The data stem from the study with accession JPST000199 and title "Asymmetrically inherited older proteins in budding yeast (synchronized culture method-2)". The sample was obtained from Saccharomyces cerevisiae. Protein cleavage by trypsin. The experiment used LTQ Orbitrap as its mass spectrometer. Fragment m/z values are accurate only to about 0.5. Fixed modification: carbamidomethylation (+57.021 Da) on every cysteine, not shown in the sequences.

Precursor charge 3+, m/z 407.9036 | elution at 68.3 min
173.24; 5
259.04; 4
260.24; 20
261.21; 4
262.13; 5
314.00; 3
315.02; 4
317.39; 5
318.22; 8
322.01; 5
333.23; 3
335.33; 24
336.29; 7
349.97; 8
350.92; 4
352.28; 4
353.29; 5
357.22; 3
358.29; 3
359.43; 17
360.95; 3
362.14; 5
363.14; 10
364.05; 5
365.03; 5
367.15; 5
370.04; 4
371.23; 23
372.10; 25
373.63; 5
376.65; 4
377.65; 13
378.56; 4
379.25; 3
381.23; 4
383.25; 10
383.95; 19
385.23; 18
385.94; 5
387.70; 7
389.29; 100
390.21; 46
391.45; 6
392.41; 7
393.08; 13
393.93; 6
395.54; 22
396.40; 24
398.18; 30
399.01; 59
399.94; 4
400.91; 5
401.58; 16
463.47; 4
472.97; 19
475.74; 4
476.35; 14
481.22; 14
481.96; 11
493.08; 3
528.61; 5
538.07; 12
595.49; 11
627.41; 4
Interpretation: FIHTQLSEIK(+6)
Est. probability: 0.98
Mods: a heavy SILAC label on K10
Elemental formula: C50[13C]6H90N14O16
Calculated monoisotopic mass: 1220.6861 Da
Error: +2.4 ppm
Intensity explained: 12%
Bond coverage: 4 of 9
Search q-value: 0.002
Protein: Nucleoporin NUP192 (NUP192, P47054)
Location: 150-159
Species: Saccharomyces cerevisiae
Peak labels:
y_3	395.54
y_5	595.49
y_9++	538.07
b_3	398.18
b_5	627.41
y_8++ or b_4-H2O	481.22